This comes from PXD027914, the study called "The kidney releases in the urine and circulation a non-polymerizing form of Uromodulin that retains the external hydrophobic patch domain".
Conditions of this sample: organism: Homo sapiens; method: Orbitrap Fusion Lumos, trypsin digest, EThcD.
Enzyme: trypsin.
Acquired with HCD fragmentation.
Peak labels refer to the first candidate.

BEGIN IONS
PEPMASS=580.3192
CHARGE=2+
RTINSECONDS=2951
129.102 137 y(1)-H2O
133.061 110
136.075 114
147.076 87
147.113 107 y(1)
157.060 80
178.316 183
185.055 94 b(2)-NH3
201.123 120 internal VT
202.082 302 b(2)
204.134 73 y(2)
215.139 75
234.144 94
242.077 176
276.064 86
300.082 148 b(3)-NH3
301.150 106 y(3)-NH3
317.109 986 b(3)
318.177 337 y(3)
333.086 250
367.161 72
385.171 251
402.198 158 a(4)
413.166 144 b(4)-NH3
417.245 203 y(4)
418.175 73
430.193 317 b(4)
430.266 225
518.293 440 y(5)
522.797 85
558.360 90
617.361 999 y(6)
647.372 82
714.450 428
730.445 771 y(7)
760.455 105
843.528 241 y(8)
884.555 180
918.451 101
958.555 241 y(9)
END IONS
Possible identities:
1. SNDLIVTVNGK: very strong, 99%
Mods: none; Elemental formula: C49H86N14O18; Theoretical neutral mass: 1158.6245 Da; Matched intensity: 67%; Backbone bonds with an ion: 9 of 10; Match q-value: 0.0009; Neutral mass: 1158.624 Da; Peptide ends: one end was not made by the enzyme; Residues whose order the peaks leave open: S1-N2